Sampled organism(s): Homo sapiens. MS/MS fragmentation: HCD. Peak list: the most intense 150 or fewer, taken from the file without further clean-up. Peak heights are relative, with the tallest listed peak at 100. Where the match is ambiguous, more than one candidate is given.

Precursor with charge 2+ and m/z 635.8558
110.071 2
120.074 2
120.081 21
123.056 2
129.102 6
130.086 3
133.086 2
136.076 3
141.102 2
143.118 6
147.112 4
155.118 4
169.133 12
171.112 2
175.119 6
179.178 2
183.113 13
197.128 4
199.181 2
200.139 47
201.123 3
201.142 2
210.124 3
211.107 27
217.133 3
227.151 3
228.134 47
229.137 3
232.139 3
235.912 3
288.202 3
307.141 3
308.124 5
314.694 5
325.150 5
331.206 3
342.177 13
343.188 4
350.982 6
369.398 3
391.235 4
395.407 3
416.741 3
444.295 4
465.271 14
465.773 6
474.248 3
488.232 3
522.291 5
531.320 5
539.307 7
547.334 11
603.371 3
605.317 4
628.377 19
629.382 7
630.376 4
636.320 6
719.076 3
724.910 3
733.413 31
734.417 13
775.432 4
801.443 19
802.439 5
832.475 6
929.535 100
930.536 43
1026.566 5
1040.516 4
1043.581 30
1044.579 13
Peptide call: NLNPVWRPFK (prob. 99%)
Modified residues: none
Theoretical neutral mass: 1269.6982 Da
Mass error: -0.9 ppm
Protein's organism: Homo sapiens
Measured neutral mass: 1269.697 Da
Residues whose order the peaks leave open: N1-L2, P8-F9
Matched peaks:
147.11  y1
391.24  y3
547.33  y4
733.41  y5
832.48  y6
416.74  y6++
929.54  y7
465.27  y7++
1043.58  y8
522.29  y8++
228.13  b2
342.18  b3
129.10  y1-H2O
130.09  y1-NH3
210.12  b2-H2O
211.11  b2-NH3
325.15  b3-NH3
200.14  a2
169.13  internal-PV-CO
197.13  internal-PV
343.19  internal-WR
539.31  internal-PVWR
120.08  imm(F)
201.14  a2 isotope
229.14  b2 isotope
465.77  y7++ isotope
734.42  y5 isotope
930.54  y7 isotope
1044.58  y8 isotope